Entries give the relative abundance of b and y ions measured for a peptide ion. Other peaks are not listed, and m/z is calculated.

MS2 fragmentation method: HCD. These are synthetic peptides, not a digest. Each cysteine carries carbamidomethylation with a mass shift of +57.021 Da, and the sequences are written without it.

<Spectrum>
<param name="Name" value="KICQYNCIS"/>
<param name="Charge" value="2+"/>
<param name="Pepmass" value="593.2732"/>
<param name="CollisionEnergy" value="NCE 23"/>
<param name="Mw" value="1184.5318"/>
<ions>
  <peak mz="484.210" I="100.0" assignment="b7++"/>
  <peak mz="967.412" I="67.4" assignment="b7+"/>
  <peak mz="219.134" I="40.8" assignment="y2+"/>
  <peak mz="693.339" I="32.0" assignment="b5+"/>
  <peak mz="807.382" I="19.1" assignment="b6+"/>
  <peak mz="404.195" I="18.9" assignment="b6++"/>
  <peak mz="530.276" I="18.0" assignment="b4+"/>
  <peak mz="402.217" I="14.7" assignment="b3+"/>
  <peak mz="242.186" I="8.4" assignment="b2+"/>
  <peak mz="379.165" I="7.9" assignment="y3+"/>
  <peak mz="1080.496" I="7.3" assignment="b8+"/>
  <peak mz="540.752" I="6.3" assignment="b8++"/>
  <peak mz="106.050" I="3.9" assignment="y1+"/>
  <peak mz="944.360" I="2.5" assignment="y7+"/>
  <peak mz="493.208" I="1.8" assignment="y4+"/>
  <peak mz="784.329" I="1.6" assignment="y6+"/>
  <peak mz="656.271" I="1.3" assignment="y5+"/>
  <peak mz="347.173" I="1.2" assignment="b5++"/>
</ions>
</Spectrum>

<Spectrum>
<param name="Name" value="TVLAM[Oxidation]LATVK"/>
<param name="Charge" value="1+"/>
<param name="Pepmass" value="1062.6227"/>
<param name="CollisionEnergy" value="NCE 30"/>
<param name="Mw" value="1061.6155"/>
<ions>
  <peak mz="418.266" I="100.0" assignment="y4+"/>
  <peak mz="531.350" I="82.4" assignment="y5+"/>
  <peak mz="385.245" I="72.4" assignment="b4+"/>
  <peak mz="532.280" I="64.6" assignment="b5+"/>
  <peak mz="347.229" I="64.3" assignment="y3+"/>
  <peak mz="314.207" I="52.9" assignment="b3+"/>
  <peak mz="645.364" I="47.8" assignment="b6+"/>
  <peak mz="862.507" I="47.5" assignment="y8+"/>
  <peak mz="678.385" I="42.4" assignment="y6+"/>
  <peak mz="201.123" I="39.1" assignment="b2+"/>
  <peak mz="749.423" I="32.2" assignment="y7+"/>
  <peak mz="716.401" I="26.4" assignment="b7+"/>
  <peak mz="817.449" I="23.8" assignment="b8+"/>
  <peak mz="147.113" I="10.2" assignment="y1+"/>
</ions>
</Spectrum>

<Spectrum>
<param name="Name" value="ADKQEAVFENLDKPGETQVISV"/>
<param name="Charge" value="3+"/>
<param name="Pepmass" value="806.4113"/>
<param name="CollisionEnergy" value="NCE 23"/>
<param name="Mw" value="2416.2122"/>
<ions>
  <peak mz="1050.516" I="100.0" assignment="b19++"/>
  <peak mz="205.118" I="93.2" assignment="y2+"/>
  <peak mz="1000.982" I="80.1" assignment="b18++"/>
  <peak mz="742.373" I="38.6" assignment="b7+"/>
  <peak mz="1107.058" I="37.3" assignment="b20++"/>
  <peak mz="318.202" I="21.3" assignment="y3+"/>
  <peak mz="1052.034" I="17.9" assignment="y19++"/>
  <peak mz="623.309" I="15.5" assignment="b11++"/>
  <peak mz="889.441" I="14.0" assignment="b8+"/>
  <peak mz="886.429" I="11.3" assignment="b16++"/>
  <peak mz="1018.484" I="10.9" assignment="b9+"/>
  <peak mz="936.952" I="9.9" assignment="b17++"/>
  <peak mz="1360.638" I="9.7" assignment="b12+"/>
  <peak mz="643.305" I="9.3" assignment="b6+"/>
  <peak mz="118.086" I="8.2" assignment="y1+"/>
  <peak mz="929.494" I="7.5" assignment="y9+"/>
  <peak mz="1132.527" I="7.3" assignment="b10+"/>
  <peak mz="572.267" I="7.2" assignment="b5+"/>
  <peak mz="744.870" I="6.5" assignment="b13++"/>
  <peak mz="566.767" I="5.9" assignment="b10++"/>
  <peak mz="509.746" I="5.6" assignment="b9++"/>
  <peak mz="443.225" I="5.0" assignment="b4+"/>
  <peak mz="1245.611" I="4.9" assignment="b11+"/>
  <peak mz="1172.616" I="4.4" assignment="y11+"/>
  <peak mz="680.823" I="3.3" assignment="b12++"/>
  <peak mz="1488.733" I="3.1" assignment="b13+"/>
  <peak mz="1150.574" I="3.0" assignment="b21++"/>
  <peak mz="417.271" I="2.9" assignment="y4+"/>
  <peak mz="445.224" I="2.9" assignment="b8++"/>
  <peak mz="315.166" I="2.0" assignment="b3+"/>
  <peak mz="988.005" I="1.6" assignment="y18++"/>
  <peak mz="371.690" I="1.4" assignment="b7++"/>
  <peak mz="646.377" I="1.3" assignment="y6+"/>
  <peak mz="545.329" I="1.2" assignment="y5+"/>
  <peak mz="529.298" I="1.1" assignment="y10++"/>
  <peak mz="1057.589" I="0.8" assignment="y10+"/>
  <peak mz="821.907" I="0.7" assignment="b15++"/>
  <peak mz="793.396" I="0.7" assignment="b14++"/>
  <peak mz="1771.850" I="0.7" assignment="b16+"/>
</ions>
</Spectrum>

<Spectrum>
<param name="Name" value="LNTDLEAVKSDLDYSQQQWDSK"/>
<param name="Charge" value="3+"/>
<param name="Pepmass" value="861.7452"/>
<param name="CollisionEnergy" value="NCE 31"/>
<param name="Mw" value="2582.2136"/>
<ions>
  <peak mz="228.134" I="100.0" assignment="b2+"/>
  <peak mz="234.145" I="78.8" assignment="y2+"/>
  <peak mz="1006.459" I="65.8" assignment="y8+"/>
  <peak mz="535.251" I="56.0" assignment="y4+"/>
  <peak mz="349.172" I="45.5" assignment="y3+"/>
  <peak mz="1169.522" I="44.5" assignment="y9+"/>
  <peak mz="791.368" I="39.0" assignment="y6+"/>
  <peak mz="663.310" I="38.3" assignment="y5+"/>
  <peak mz="1178.551" I="37.1" assignment="y20++"/>
  <peak mz="444.209" I="27.0" assignment="b4+"/>
  <peak mz="864.397" I="26.1" assignment="y14++"/>
  <peak mz="919.427" I="23.4" assignment="y7+"/>
  <peak mz="1284.549" I="23.1" assignment="y10+"/>
  <peak mz="1599.692" I="21.6" assignment="y13+"/>
  <peak mz="329.182" I="20.4" assignment="b3+"/>
  <peak mz="949.450" I="20.3" assignment="y16++"/>
  <peak mz="147.113" I="16.8" assignment="y1+"/>
  <peak mz="1070.513" I="16.4" assignment="y18++"/>
  <peak mz="1013.971" I="15.0" assignment="y17++"/>
  <peak mz="1128.027" I="12.8" assignment="y19++"/>
  <peak mz="1235.572" I="12.8" assignment="y21++"/>
  <peak mz="1414.706" I="11.2" assignment="b13+"/>
  <peak mz="913.931" I="10.8" assignment="y15++"/>
  <peak mz="1186.595" I="9.0" assignment="b11+"/>
  <peak mz="1727.787" I="8.4" assignment="y14+"/>
  <peak mz="757.373" I="6.7" assignment="b7+"/>
  <peak mz="707.857" I="6.2" assignment="b13++"/>
  <peak mz="557.293" I="6.0" assignment="b5+"/>
  <peak mz="686.336" I="5.8" assignment="b6+"/>
  <peak mz="268.129" I="4.2" assignment="y4++"/>
</ions>
</Spectrum>

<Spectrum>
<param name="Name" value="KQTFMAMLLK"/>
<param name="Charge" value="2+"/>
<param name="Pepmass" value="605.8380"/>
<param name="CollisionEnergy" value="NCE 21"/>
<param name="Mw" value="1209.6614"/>
<ions>
  <peak mz="1082.574" I="100.0" assignment="y9+"/>
  <peak mz="954.515" I="85.3" assignment="y8+"/>
  <peak mz="147.113" I="29.0" assignment="y1+"/>
  <peak mz="1064.563" I="28.8" assignment="b9+"/>
  <peak mz="532.785" I="25.3" assignment="b9++"/>
  <peak mz="541.790" I="24.2" assignment="y9++"/>
  <peak mz="951.479" I="22.0" assignment="b8+"/>
  <peak mz="838.395" I="16.4" assignment="b7+"/>
  <peak mz="853.467" I="16.1" assignment="y7+"/>
  <peak mz="257.161" I="15.5" assignment="b2+"/>
  <peak mz="260.197" I="13.1" assignment="y2+"/>
  <peak mz="706.399" I="10.8" assignment="y6+"/>
  <peak mz="575.359" I="9.5" assignment="y5+"/>
  <peak mz="373.281" I="9.2" assignment="y3+"/>
  <peak mz="358.208" I="7.5" assignment="b3+"/>
  <peak mz="504.321" I="4.2" assignment="y4+"/>
  <peak mz="707.354" I="3.4" assignment="b6+"/>
  <peak mz="636.317" I="3.2" assignment="b5+"/>
  <peak mz="476.243" I="2.5" assignment="b8++"/>
</ions>
</Spectrum>

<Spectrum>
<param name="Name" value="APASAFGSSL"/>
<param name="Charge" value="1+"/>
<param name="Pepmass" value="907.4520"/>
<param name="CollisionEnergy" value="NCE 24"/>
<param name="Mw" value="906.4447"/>
<ions>
  <peak mz="545.272" I="100.0" assignment="b6+"/>
  <peak mz="689.325" I="68.9" assignment="b8+"/>
  <peak mz="398.203" I="55.1" assignment="b5+"/>
  <peak mz="776.357" I="52.9" assignment="b9+"/>
  <peak mz="510.256" I="47.1" assignment="y5+"/>
  <peak mz="602.293" I="46.1" assignment="b7+"/>
  <peak mz="668.325" I="28.1" assignment="y7+"/>
  <peak mz="581.293" I="21.6" assignment="y6+"/>
  <peak mz="836.415" I="18.3" assignment="y9+"/>
  <peak mz="327.166" I="16.6" assignment="b4+"/>
  <peak mz="739.362" I="8.1" assignment="y8+"/>
  <peak mz="169.097" I="6.1" assignment="b2+"/>
  <peak mz="240.134" I="3.4" assignment="b3+"/>
  <peak mz="219.134" I="1.3" assignment="y2+"/>
  <peak mz="306.166" I="1.2" assignment="y3+"/>
</ions>
</Spectrum>